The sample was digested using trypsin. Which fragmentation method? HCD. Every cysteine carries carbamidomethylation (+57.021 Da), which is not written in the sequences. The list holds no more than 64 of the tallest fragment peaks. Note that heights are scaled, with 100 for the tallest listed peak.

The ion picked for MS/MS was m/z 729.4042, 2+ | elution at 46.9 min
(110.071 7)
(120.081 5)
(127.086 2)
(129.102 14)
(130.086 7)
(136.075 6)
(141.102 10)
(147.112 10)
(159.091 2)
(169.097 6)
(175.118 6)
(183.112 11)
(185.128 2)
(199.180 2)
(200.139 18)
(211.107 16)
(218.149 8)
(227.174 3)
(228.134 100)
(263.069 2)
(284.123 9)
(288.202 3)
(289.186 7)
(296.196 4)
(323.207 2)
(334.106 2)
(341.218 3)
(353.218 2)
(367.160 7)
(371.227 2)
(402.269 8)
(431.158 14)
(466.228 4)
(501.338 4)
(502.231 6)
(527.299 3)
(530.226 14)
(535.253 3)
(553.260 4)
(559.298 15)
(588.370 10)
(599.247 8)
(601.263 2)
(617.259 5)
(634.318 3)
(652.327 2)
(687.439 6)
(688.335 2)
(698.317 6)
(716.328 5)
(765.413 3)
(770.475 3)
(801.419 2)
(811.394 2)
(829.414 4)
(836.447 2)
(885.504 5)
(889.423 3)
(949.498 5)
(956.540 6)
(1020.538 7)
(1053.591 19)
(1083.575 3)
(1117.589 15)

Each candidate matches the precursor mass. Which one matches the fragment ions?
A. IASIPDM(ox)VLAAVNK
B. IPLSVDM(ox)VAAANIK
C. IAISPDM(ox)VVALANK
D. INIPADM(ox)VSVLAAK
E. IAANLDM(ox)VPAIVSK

D fits best. For the b and y ions, the match counts are 2 for A, 1 for B, 2 for C, 13 for D and 2 for E.

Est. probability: 0.99
Fragment annotation: 228.134 is b2+, 1053.591 is y11-CH4SO+, 200.139 is a2+, 211.107 is b2-NH3+, 559.298 is y11++, 1117.589 is y11+, 129.102 is y1-H2O+, 431.158 is int. PADM(ox), 530.226 is int. PADM(ox)V, 147.112 is y1+, 141.102 is int. PA-CO, 588.370 is y6+, 284.123 is int. PAD, 218.149 is y2+, 402.269 is y4+, 1020.538 is y10+, 130.086 is y1-NH3+, 289.186 is y3+, 169.097 is int. PA, 956.540 is y10-CH4SO+, 687.439 is y7+, 885.504 is y9-CH4SO+, 949.498 is y9+, 617.259 is int. PADM(ox)VS, 501.338 is y5+, 527.299 is y11-CH4SO++, 770.475 is y8-CH4SO+, 341.218 is b3+, 185.128 is int. LA, 334.106 is int. ADM(ox), 263.069 is int. DM(ox), 323.207 is b3-H2O+, 371.227 is int. SVLA